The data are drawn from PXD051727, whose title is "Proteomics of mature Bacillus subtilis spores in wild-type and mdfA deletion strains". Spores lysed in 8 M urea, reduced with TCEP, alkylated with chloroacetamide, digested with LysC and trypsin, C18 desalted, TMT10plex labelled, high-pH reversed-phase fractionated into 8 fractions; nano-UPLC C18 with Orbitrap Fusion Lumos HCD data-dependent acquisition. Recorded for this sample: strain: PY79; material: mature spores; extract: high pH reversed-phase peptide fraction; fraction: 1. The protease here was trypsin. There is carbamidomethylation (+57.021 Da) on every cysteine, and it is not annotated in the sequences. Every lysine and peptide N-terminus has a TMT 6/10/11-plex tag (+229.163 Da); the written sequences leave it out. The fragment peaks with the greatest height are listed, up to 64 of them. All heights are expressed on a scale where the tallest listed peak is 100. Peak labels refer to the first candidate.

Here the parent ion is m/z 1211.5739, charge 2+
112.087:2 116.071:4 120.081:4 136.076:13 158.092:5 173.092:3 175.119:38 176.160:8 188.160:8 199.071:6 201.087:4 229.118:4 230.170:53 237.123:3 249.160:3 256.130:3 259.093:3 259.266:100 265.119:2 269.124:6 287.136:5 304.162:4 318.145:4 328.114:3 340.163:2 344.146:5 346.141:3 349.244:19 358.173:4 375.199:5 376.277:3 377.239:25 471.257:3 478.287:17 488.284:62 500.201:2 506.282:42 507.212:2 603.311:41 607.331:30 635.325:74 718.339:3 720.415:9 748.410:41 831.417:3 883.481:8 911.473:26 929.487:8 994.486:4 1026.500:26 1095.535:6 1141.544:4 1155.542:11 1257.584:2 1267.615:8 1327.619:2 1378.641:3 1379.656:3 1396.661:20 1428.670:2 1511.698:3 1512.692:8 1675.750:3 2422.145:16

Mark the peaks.
635.325 = b3, 488.284 = y4, 230.170 = cleaved tag, 506.282 = b2, 748.410 = b4, 603.311 = y5, 175.119 = y1, 607.331 = a3, 911.473 = b5, 1026.500 = b6, 377.239 = b1, 1396.661 = y12, 349.244 = a1, 478.287 = a2, 2422.145 = precursor, 136.076 = imm(Y), 1155.542 = b7, 720.415 = a4, 883.481 = a5, 1267.615 = y11, 1095.535 = y9, 158.092 = y1-NH3, 375.199 = y3, 344.146 = int IDD, 287.136 = y2-NH3, 358.173 = y3-NH3, 201.087 = int AE, 229.118 = int ID, 994.486 = y8, 304.162 = y2, 120.081 = imm(F), 173.092 = int TA, 237.123 = int TY-CO, 1511.698 = y13, 471.257 = y4-NH3, 718.339 = y6, 831.417 = y7, 259.093 = int EE, 1378.641 = y12-H2O, 1428.670 = b10, 507.212 = int YIDD, 1327.619 = b9, 265.119 = int TY, 112.087 = imm(R-NH3)

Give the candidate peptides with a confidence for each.
FEELYN[Deamidated]ETATYIDDLAER
Conf.: very strong, 99%

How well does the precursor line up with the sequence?
The m/z calculates to 1211.5786, so the error is -3.9 ppm.

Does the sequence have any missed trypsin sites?
The peptide contains none.

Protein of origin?
General stress protein 20U (dps, P80879), residues 42 to 59.